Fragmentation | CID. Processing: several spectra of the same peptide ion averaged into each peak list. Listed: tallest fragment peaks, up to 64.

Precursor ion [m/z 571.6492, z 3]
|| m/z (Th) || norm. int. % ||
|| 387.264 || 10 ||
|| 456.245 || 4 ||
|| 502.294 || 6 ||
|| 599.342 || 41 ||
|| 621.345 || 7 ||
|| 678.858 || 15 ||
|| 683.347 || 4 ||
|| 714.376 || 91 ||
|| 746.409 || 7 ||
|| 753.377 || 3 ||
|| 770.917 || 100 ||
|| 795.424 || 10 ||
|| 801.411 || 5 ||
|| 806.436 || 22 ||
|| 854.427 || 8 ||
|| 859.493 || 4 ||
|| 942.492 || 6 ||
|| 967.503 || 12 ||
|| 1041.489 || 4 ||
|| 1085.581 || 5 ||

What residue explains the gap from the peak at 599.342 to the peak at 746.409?
The match is phenylalanine (F): gap 147.067, residue mass 147.068.

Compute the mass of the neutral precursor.
1711.926 Da, obtained as 3 × (m/z − 1.00728).

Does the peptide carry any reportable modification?
No.

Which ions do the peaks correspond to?
ion	m/z
y13++	770.917
y12++	714.376
y5+	599.342
y14++	806.436
y11++	678.858
b9+	967.503
y3+	387.264
b8+	854.427
y10++	621.345
y6+	746.409
y4+	502.294
y9+	1085.581
y7+	859.493
internal IADR	456.245

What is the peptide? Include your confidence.
* TAIADRPELFPDLVR (prob. 99%)

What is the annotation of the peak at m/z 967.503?
The m/z 967.503 peak is b9+, meaning the first 9 residues (TAIADRPEL), charge 1+.

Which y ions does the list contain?
y3, y4, y5, y6, y7, y9, y10, y11, y12, y13 and y14.